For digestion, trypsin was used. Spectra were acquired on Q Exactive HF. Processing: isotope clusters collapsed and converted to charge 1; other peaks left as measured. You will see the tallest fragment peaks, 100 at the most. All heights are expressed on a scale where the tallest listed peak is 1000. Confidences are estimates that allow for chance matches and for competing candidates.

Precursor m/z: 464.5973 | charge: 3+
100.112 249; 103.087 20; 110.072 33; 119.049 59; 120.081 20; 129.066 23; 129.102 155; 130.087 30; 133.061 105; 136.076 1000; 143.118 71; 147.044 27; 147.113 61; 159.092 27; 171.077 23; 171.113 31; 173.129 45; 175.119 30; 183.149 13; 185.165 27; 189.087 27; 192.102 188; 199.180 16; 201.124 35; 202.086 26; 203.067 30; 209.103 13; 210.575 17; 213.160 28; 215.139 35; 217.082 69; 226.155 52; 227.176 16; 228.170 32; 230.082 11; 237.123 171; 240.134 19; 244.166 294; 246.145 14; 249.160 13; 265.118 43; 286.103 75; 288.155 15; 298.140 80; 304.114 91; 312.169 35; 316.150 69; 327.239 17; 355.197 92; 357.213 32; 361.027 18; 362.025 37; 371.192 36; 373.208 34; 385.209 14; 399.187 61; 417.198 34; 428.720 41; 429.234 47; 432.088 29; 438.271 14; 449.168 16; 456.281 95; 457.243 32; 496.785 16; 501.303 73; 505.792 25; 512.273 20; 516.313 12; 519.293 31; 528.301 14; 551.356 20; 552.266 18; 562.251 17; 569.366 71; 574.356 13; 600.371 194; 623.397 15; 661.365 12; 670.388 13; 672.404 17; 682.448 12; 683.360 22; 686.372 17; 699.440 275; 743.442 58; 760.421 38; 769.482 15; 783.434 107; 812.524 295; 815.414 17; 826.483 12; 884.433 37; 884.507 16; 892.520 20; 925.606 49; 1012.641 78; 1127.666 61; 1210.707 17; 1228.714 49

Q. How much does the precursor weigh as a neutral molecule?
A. 1390.770 Da, where the mass equals 3 times (m/z − 1.00728).

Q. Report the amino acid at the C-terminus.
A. Lysine, i.e. K.

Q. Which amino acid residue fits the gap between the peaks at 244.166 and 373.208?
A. A residue mass of 129.043, that of glutamate (E), matches the observed gap of 129.042.

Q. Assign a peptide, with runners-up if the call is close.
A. YTDSIIVVKEPK
Confidence: confident, 99%

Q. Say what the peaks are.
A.
ion	m/z
y1-H2O	129.102
y1-NH3	130.087
Y immonium	136.076
y1	147.113
int. SI-CO	173.129
int. IV-CO	185.165
int. TD-CO	189.087
int. II-CO	199.180
int. SI	201.124
int. DS	203.067
int. IV	213.160
int. TD	217.082
y2-H2O	226.155
int. II	227.176
int. VK	228.170
a2	237.123
y2	244.166
b2	265.118
int. TDS-H2O	286.103
int. DSI-H2O	298.140
int. TDS	304.114
int. DSI	316.150
int. VVK	327.239
y3-H2O	355.197
int. VKE	357.213
y3	373.208
int. TDSI	417.198
int. DSII	429.234
b4-H2O	449.168
int. VVKE	456.281
y4	501.303
b5-H2O	562.251
y5	600.371
y6	699.440
y7	812.524
y8	925.606
y9	1012.641
y10	1127.666
y11-H2O	1210.707
y11	1228.714

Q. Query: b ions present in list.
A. b2.

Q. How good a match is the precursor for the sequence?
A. Error in ppm: -0.5 (calculated m/z 464.5975).